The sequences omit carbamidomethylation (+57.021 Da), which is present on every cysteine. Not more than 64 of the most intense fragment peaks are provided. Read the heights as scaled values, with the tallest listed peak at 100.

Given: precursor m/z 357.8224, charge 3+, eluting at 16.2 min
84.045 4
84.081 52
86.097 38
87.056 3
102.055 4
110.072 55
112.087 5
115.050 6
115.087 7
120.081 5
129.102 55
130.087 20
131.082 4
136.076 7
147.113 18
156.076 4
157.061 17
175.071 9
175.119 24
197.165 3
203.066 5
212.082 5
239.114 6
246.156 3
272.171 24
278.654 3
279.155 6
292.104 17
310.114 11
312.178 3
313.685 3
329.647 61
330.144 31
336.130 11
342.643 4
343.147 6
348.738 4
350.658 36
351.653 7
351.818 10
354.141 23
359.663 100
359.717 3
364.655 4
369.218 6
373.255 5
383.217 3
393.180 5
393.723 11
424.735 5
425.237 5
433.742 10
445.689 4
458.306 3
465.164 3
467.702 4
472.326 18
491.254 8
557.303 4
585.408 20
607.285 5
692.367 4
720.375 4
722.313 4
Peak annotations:
175.119,y_1 +R
272.171,y_2 +P
359.663,y_6^2
467.702,y_8^2 +TD
239.114,b_2 +HT
354.141,b_3 +D
350.658,y_6-18^2
336.130,b_3-18
351.818,precursor-18^3
110.072,immonium H
112.087,immonium R-17
Sequence: HTDPVPDPR plus a calcium ion in place of two protons (+37.947 Da), site not determined (strong)
Neutral mass: 1070.445 Da

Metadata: The sample analysed here came from Mus musculus. Proteolysis: trypsin. Fragment spectra were generated by HCD and measured on Q Exactive HF.